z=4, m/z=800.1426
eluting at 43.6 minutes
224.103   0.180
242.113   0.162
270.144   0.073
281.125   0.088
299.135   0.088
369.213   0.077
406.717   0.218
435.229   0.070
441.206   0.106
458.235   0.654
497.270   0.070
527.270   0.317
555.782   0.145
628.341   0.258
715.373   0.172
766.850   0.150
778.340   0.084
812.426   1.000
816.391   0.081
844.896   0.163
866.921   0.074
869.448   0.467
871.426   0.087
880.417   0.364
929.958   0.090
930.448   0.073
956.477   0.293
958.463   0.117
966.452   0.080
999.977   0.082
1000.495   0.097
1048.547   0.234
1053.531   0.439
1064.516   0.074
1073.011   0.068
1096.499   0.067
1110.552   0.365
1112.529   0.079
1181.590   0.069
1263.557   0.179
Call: GPSGPP(+15.99)GPDGNKGEP(+15.99)GVVGAVGTAGPSGPSGLPGER
Confidence in the match: 0.60
Matched peaks: y8 812.43, y4 458.24, y9 869.45, y11 1053.53, y12 1110.55, b20^2+ 880.42, y11^2+ 527.27, y10 956.48, y6 628.34, y8^2+ 406.72, b3-H2O 224.10, b14 1263.56, y7 715.37, b19^2+ 844.90, b3 242.11, b17^2+ 766.85, y12^2+ 555.78, b22^2+ 958.46, y4-NH3 441.21, b21^2+ 929.96, b4-H2O 281.13, b4 299.14, b9 778.34, b23-H2O^2+ 999.98, b18^2+ 816.39, b26-H2O^2+ 1112.53, internal P(+15.99)GVV 369.21, internal P(+15.99)GV 270.14, internal P(+15.99)GVVGA 497.27, y9^2+ 435.23, y13 1181.59, b25^2+ 1073.01

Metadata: Taxonomy: Homo sapiens. Conditions of this sample: material: aortic valve leaflet; extract: 4 M guanidine hydrochloride extract (core matrisome), deglycosylated. The digestion used trypsin. How were the spectra acquired? On Q Exactive HF, using HCD.